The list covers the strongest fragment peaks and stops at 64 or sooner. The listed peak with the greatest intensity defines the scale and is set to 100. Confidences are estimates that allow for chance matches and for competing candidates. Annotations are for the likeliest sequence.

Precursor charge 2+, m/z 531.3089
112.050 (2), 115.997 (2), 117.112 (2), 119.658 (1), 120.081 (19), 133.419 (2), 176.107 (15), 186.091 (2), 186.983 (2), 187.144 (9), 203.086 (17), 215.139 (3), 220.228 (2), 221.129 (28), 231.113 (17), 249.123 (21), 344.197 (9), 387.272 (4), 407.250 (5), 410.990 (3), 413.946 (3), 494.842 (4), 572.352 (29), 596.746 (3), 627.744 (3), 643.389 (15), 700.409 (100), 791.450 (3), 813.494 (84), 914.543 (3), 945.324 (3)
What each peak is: 387.272 -> y3 +VIR, 572.352 -> y5 +GQ, 643.389 -> y6 +A, 700.409 -> y7 +G, 813.494 -> y8 +L, 407.250 -> y8²⁺, 914.543 -> y9 +T, 249.123 -> b2 +FT, 231.113 -> b2-H2O, 344.197 -> b3-H2O, 221.129 -> a2, 187.144 -> int TL-CO, 215.139 -> int TL, 120.081 -> immonium F
First choice: FTLGAGQVIR
Estimated confidence: 99%
Modifications: none
Molecular formula: C48H80N14O13
Calculated monoisotopic mass: 1060.6029 Da
Precursor mass error: +0.3 ppm
Matched intensity: 84%
Cleavages seen: 6 of 9
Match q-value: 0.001
Protein match: peptidylprolyl isomerase (A0A913WSW7)
Organism: Exaiptasia diaphana
Order not shown by the fragments: G6-Q7, V8-R10

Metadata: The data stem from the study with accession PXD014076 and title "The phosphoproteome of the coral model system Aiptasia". Species sampled: Exaiptasia diaphana. Experimental condition: material: whole anemones; extract: TiO2 phosphopeptide enrichment after high pH fractionation. Digestion of the proteins employed trypsin. Note that fragments of known charge are reported as if singly charged.